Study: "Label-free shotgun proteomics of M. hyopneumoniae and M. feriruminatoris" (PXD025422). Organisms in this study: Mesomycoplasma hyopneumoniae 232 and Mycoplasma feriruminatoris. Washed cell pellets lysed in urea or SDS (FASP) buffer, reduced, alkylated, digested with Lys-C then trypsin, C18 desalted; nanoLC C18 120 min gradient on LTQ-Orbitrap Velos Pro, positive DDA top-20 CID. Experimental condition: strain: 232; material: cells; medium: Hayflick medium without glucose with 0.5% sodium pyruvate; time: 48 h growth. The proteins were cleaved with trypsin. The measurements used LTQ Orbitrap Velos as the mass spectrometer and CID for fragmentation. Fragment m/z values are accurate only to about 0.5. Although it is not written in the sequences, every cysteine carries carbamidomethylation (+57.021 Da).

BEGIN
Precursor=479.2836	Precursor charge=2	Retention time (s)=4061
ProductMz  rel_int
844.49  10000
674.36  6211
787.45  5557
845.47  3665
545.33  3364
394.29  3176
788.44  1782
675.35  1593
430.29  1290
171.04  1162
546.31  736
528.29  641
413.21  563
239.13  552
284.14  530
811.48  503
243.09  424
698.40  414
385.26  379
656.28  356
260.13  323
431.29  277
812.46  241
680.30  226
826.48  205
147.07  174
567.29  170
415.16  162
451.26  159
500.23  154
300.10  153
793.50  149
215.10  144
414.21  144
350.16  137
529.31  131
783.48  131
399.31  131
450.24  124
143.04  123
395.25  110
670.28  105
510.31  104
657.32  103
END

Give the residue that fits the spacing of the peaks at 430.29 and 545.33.
Here the gap is 115.04, a match for aspartate (D) with its residue mass of 115.03.

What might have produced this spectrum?
IGLEDGLIK (0.99)

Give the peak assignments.
y1 = 147.07, b2 = 171.04, y2-NH3 = 243.09, y2 = 260.13, b3 = 284.14, y7++ = 394.29, b4 = 413.21, b4 iso1 = 414.21, y4 = 430.29, y4 iso1 = 431.29, y5 = 545.33, y5 iso1 = 546.31, y6-H2O = 656.28, y6 = 674.36, y6 iso1 = 675.35, b7-H2O = 680.30, b7 = 698.40, y7 = 787.45, y7 iso1 = 788.44, b8 = 811.48, b8 iso1 = 812.46, y8-H2O = 826.48, y8 = 844.49, y8 iso1 = 845.47

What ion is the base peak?
The signal at m/z 844.49 is annotated y8: the last 8 residues (GLEDGLIK), charge 1+.

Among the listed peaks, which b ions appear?
b2, b3, b4, b7 and b8.

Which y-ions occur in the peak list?
y1, y2, y4, y5, y6, y7 and y8.

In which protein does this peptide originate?
Acetate kinase (ackA, Q600F0, Mesomycoplasma hyopneumoniae), residues 36 to 44.